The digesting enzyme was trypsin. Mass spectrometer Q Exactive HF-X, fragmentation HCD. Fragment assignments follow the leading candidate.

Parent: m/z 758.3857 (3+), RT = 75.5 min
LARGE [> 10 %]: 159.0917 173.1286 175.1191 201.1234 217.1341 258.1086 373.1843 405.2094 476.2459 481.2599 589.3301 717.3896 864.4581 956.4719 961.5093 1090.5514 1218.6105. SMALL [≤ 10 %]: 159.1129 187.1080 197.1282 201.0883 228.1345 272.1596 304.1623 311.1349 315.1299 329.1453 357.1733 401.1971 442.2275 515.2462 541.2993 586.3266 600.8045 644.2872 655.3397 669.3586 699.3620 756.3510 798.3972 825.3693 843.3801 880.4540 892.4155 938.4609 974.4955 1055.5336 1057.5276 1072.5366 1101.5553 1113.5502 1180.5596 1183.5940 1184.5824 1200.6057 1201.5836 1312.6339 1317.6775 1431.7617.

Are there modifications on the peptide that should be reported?
No modifications to list.

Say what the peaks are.
a2+ = 173.1286, y1+ = 175.1191, int(AE) = 201.0883, b2+ = 201.1234, int(VQ) = 228.1345, int(QE) = 258.1086, b3+ = 272.1596, y2+ = 304.1623, int(AEN) = 315.1299, int(PSGS) = 329.1453, int(PFQ) = 373.1843, y3+ = 405.2094, int(PSGSL) = 442.2275, y4+ = 476.2459, y8++ = 481.2599, b5+ = 515.2462, int(PSGSLV) = 541.2993, y5+ = 589.3301, y10-H2O++ = 600.8045, y6+ = 717.3896, b8+ = 756.3510, b9-H2O+ = 825.3693, b9+ = 843.3801, y7+ = 864.4581, b10-H2O+ = 938.4609, b10+ = 956.4719, y8+ = 961.5093, b11+ = 1055.5336, y9-H2O+ = 1072.5366, y9+ = 1090.5514, b12+ = 1183.5940, y10-H2O+ = 1200.6057, y10-NH3+ = 1201.5836, y10+ = 1218.6105, b13+ = 1312.6339, y11+ = 1317.6775

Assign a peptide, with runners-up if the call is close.
SLAENPSGSLVQEPFQLATER 99%